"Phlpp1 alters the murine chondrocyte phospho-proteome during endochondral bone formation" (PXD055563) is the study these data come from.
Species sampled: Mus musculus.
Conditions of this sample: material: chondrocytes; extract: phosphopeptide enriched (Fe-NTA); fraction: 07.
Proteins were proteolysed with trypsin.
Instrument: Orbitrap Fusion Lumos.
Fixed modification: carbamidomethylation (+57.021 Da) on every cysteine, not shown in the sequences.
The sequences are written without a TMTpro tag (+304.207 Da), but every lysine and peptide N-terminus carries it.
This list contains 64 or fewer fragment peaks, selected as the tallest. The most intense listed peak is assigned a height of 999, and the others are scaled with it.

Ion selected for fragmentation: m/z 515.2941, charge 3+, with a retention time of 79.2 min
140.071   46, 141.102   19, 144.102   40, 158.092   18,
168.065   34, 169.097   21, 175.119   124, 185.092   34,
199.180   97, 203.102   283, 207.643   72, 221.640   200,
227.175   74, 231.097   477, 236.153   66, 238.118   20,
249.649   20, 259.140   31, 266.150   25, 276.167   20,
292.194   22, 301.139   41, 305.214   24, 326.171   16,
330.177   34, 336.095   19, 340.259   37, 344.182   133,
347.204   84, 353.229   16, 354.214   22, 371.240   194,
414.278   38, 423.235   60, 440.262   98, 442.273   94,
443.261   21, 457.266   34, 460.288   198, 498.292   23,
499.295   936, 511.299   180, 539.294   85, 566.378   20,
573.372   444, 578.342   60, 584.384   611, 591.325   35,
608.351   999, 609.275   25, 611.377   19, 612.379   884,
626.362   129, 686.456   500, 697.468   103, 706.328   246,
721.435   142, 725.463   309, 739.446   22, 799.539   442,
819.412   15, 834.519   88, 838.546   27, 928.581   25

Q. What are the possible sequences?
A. HGLLLPAS(ph)PVR
Assignment confidence: very strong
Next best: none close

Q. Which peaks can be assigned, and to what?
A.
175.119,y(1)
371.240,y(3)
609.275,y(5)
706.328,y(6)
819.412,y(7)
442.273,b(1)
221.640,b(1)++
499.295,b(2)
612.379,b(3)
725.463,b(4)
838.546,b(5)
158.092,y(1)-NH3
353.229,y(3)-H2O
354.214,y(3)-NH3
440.262,y(4)-H3PO4
511.299,y(5)-H3PO4
608.351,y(6)-H3PO4
721.435,y(7)-H3PO4
834.519,y(8)-H3PO4
414.278,a(1)
584.384,a(3)
697.468,a(4)
141.102,PA-CO internal
169.097,PA internal
199.180,LL-CO internal
227.175,LL internal
336.095,PAS(ph) internal
340.259,LLL internal
305.214,intact tag

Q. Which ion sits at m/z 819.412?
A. m/z 819.412 is labelled y(7), which refers to the last 7 residues (LPASPVR), charge 1+.